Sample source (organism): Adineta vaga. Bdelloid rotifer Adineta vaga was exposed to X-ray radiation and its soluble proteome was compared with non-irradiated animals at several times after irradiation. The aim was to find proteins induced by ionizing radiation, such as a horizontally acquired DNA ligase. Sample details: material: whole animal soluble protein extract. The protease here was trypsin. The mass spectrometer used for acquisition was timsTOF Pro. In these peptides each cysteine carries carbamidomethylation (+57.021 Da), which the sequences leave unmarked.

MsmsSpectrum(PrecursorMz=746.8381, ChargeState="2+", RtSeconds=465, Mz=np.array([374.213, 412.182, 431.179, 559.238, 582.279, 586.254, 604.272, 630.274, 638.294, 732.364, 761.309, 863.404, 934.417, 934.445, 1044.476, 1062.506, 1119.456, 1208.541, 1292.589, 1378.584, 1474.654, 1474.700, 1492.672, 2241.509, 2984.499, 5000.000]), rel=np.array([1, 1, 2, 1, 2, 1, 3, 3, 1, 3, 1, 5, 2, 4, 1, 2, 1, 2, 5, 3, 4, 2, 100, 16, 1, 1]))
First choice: AEETQAMKDDAQR
Estimated confidence: very strong, 99%
Modified residues: none
Chemical formula: C58H97N19O25S
Monoisotopic mass: 1491.6624 Da
Mass error: -0.5 ppm
Explained intensity: 80%
Bonds covered: 8 of 12
Annotation: 374.213: y3 +AQR, 604.272: y5 +DD, 732.364: y6 +K, 863.404: y7 +M, 934.445: y8 +A, 1062.506: y9 +Q, 582.279: y10 2+ +T, 1292.589: y11 +E, 431.179: b4, 559.238: b5 +Q, 630.274: b6 +A, 761.309: b7 +M, 1119.456: b10 +KDD, 586.254: y5-H2O, 638.294: y11-NH3 2+, 1492.672: parent